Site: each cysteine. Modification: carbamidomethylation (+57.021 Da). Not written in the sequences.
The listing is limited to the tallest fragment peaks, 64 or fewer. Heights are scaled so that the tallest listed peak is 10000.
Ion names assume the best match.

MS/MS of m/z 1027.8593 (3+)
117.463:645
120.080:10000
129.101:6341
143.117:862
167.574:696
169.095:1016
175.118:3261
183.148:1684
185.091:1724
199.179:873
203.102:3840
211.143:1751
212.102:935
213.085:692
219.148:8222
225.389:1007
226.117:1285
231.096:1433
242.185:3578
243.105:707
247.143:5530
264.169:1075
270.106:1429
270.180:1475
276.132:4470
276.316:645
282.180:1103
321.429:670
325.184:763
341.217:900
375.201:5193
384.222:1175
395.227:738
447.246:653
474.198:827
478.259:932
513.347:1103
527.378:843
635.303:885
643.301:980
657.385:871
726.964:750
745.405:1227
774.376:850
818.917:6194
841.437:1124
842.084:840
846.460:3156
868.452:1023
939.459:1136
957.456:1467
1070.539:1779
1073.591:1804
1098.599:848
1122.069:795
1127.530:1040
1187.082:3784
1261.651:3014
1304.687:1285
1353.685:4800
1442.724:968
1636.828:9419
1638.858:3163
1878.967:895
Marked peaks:
imm(F): 120.080
y1: 175.118
int PL-CO: 183.148
int PS: 185.091
int PL: 211.143
a2: 219.148
int QP: 226.117
int IK: 242.185
b2: 247.143
y4-H2O²⁺: 264.169
int PGD: 270.106
int FQ: 276.132
int PLA: 282.180
b3: 375.201
int PSPL: 395.227
y14²⁺: 818.917
y7: 846.460
y9: 1073.591
y22²⁺: 1261.651
y24²⁺: 1353.685
y14: 1636.828
y16: 1878.967
Ranked matches: {"VFQPSPLASQFELPGDFFNLTAEEIKR at M+1": 0.80, "VFQ(+0.98)PSPLASQFELPGDFFNLTAEEIKR": 0.05}
A deamidated peptide is hard to tell from a heavier isotope of the unmodified one.
Protein: UBX domain-containing protein 6 (UBXN6, Q9BZV1) | Taxon: Homo sapiens

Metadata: The sample originates from Homo sapiens. Recorded for this sample: material: primary proximal tubular epithelial cells; method: SILAC spike-in (heavy reference), Q Exactive. Ion dissociation was performed by HCD.